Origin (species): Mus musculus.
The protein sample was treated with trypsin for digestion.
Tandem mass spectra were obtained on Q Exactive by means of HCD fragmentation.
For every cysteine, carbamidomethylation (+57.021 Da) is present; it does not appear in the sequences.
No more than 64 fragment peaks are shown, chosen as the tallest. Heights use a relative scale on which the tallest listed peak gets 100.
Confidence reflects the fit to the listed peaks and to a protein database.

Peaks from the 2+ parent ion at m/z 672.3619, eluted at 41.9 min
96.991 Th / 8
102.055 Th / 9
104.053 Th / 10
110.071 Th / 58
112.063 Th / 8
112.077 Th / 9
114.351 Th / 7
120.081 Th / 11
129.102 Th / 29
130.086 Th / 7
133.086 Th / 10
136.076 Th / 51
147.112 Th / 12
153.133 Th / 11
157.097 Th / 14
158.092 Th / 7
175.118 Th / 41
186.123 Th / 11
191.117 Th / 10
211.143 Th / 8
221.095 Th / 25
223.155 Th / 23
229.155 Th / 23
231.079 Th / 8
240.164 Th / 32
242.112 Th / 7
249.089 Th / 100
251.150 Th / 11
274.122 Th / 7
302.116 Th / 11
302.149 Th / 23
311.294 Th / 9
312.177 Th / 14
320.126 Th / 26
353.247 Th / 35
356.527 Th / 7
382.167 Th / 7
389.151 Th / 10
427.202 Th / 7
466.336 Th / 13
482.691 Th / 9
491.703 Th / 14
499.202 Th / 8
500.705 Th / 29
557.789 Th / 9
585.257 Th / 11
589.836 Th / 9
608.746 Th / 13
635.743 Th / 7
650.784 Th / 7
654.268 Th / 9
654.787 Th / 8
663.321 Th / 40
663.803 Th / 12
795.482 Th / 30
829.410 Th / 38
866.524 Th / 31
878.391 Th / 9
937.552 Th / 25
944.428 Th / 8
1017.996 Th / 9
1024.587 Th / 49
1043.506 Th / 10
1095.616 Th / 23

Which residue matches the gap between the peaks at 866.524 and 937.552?
A difference of 71.028 is observed; it matches alanine (A), residue mass 71.037.

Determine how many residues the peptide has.
Peptide length = 13 residues.

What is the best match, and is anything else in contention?
- M(+15.99)TASAASELILSK(+6.02)	0.99

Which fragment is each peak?
249.089 (b2), 1024.587 (y10), 353.247 (y3), 240.164 (y2), 866.524 (y8), 795.482 (y7), 320.126 (b3), 221.095 (a2), 937.552 (y9), 1095.616 (y11), 466.336 (y4), 153.133 (y1), 302.116 (b3-H2O), 389.151 (b4-H2O), 104.053 (immonium M), 102.055 (immonium E), 878.391 (b9), 589.836 (y12-H2O(2+)), 231.079 (b2-H2O)

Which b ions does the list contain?
b2, b3 and b9.